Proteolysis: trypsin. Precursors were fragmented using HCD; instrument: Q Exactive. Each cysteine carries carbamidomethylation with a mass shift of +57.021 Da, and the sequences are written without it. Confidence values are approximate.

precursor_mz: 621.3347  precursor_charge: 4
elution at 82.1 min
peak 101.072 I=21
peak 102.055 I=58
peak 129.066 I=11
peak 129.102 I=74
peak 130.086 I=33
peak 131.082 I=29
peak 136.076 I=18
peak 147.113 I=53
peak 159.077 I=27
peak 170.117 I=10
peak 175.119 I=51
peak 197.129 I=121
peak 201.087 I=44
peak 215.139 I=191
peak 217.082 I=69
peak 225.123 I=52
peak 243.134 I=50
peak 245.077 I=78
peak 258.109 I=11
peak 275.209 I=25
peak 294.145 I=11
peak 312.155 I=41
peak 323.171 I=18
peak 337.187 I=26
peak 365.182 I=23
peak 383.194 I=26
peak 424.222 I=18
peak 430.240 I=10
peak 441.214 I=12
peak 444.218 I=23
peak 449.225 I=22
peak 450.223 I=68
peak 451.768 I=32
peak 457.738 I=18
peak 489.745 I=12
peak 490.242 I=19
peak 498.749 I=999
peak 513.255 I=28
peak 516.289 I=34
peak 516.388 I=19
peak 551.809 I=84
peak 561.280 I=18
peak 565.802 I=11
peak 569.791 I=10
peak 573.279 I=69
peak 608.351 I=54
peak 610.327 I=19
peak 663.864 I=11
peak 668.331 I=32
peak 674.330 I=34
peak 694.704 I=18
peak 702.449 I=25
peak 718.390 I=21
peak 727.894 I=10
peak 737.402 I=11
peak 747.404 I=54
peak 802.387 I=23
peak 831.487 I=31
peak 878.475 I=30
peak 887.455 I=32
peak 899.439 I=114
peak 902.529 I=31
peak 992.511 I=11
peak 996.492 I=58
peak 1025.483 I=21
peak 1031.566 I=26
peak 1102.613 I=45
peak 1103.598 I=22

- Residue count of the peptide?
  It has 22 residues.

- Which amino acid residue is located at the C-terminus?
  Lysine, i.e. K.

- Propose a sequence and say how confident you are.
  ELSAERPLNEQIAEAEADKIKK
Match confidence: confident, 99%

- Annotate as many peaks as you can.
  101.072 (immonium Q) | 102.055 (a1) | 129.102 (y1-H2O) | 130.086 (y1-NH3) | 147.113 (y1) | 215.139 (a2) | 225.123 (b2-H2O) | 243.134 (b2) | 275.209 (y2) | 312.155 (b3-H2O) | 383.194 (b4-H2O) | 444.218 (int. SAER) | 451.768 (y8++) | 516.289 (y9++) | 516.388 (y4) | 551.809 (y10++) | 561.280 (b10-H2O++) | 608.351 (y11++) | 663.864 (y12-NH3++) | 668.331 (b6-H2O) | 694.704 (y18+++) | 702.449 (y6) | 718.390 (y19+++) | 727.894 (y13-H2O++) | 747.404 (y20+++) | 831.487 (y7) | 878.475 (b8-H2O) | 902.529 (y8) | 992.511 (b9-H2O) | 1031.566 (y9) | 1102.613 (y10)

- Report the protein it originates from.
  Secretogranin-3 (SCG3, A0A5F8AR46), residues 128 to 149; number of other genes with the same peptide: 1.

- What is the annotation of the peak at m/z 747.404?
  Peak at m/z 747.404, assigned y20+++: the last 20 residues (SAERPLNEQIAEAEADKIKK), charge 3+.